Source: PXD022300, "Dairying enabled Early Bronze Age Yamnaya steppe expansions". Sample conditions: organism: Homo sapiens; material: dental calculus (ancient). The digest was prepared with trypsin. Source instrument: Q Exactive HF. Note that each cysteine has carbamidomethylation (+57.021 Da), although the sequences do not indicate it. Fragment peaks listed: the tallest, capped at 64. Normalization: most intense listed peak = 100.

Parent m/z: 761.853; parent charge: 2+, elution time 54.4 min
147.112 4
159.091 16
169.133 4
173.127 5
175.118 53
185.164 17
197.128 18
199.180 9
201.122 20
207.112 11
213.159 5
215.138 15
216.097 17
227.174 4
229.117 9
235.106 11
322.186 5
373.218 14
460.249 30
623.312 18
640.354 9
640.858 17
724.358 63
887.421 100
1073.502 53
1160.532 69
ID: GASFSWYTYSPTR
Probability: 99%
Theoretical neutral mass: 1521.6888 Da
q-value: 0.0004
Order not shown by the fragments: G1-S3, P11-T12
Fragment assignments: 887.421 y_7+, 1160.532 y_9+, 724.358 y_6+, 1073.502 y_8+, 175.118 y_1+, 460.249 y_4+, 623.312 y_5+, 216.097 b_3+, 159.091 immonium W, 373.218 y_3+, 207.112 int. SF-CO, 235.106 int. SF